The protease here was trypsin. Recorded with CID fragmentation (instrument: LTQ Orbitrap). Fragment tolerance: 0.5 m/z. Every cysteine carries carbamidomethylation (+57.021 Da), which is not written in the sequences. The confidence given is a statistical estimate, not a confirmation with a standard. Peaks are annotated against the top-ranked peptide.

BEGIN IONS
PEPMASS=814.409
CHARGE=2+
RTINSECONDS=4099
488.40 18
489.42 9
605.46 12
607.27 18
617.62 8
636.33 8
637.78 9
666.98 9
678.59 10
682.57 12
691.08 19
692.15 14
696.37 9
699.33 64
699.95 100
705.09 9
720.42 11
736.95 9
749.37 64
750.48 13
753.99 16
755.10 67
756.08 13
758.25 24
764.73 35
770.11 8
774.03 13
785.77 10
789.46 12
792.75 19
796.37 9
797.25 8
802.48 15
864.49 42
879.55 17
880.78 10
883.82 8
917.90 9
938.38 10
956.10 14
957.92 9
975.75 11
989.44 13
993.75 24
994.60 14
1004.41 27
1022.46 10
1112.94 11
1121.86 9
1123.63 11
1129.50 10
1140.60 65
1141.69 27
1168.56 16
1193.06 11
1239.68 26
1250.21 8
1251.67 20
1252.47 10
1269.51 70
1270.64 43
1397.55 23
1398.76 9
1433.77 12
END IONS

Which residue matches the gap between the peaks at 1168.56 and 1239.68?
The step is 71.12; alanine (A) has residue mass 71.04 and matches it.

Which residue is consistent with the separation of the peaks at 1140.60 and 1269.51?
The gap amounts to 128.91; the matching residue is glutamate (E) at residue mass 129.04.

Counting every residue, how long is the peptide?
Peptide length = 14 residues.

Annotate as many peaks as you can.
- 678.59: y6+
- 749.37: y7+ +A
- 864.49: y8+ +D
- 1140.60: y10+ +FE
- 1269.51: y11+ +E
- 1397.55: y12+ +K
- 699.33: y12++
- 488.40: b4+
- 879.55: b7+ +FED
- 1168.56: b10+ +AAF
- 1239.68: b11+ +A
- 1251.67: y11-H2O+
- 1004.41: b9-NH3+
- 607.27: y5+ or a5+
- 750.48: y7+ isotope
- 1141.69: y10+ isotope
- 1270.64: y11+ isotope

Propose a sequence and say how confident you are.
MVKEFEDAAFALEK (99%)

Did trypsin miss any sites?
1, located after K3.

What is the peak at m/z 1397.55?
It is y12+ at m/z 1397.55: the last 12 residues (KEFEDAAFALEK), charge 1+.

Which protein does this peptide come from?
Parvulin-like PPIase (GFL91_12070, A0A8I2GSS5, Rhizobium leguminosarum), residues 190 to 203 (other genes whose proteins hold it: 1).